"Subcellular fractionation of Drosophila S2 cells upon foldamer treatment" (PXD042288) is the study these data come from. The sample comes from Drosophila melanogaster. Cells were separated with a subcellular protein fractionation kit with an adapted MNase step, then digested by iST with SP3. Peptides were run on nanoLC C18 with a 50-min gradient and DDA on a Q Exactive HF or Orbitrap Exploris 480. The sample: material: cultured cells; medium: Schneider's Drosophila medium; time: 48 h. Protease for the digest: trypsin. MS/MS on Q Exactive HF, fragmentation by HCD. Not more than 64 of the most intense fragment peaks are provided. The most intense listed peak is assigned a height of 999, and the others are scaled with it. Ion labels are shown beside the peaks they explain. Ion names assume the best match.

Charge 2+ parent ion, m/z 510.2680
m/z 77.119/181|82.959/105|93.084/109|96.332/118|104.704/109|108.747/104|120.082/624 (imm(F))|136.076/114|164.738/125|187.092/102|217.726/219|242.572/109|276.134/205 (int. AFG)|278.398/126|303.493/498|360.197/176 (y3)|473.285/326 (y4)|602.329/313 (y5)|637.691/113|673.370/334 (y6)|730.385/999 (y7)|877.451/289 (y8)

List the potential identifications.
{"AAFGAEIGQR": "99%"}

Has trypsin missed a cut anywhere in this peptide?
No missed cleavages.

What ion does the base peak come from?
The ion at m/z 730.385 is y7, corresponding to the last 7 residues (GAEIGQR), charge 1+.

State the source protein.
EG:22E5.5 protein (EG:22E5.5, Q7K7B5), residues 428 to 437; the same sequence is also encoded elsewhere (other genes: 1).

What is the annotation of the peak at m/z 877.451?
That's y8 at m/z 877.451, in other words the last 8 residues (FGAEIGQR), charge 1+.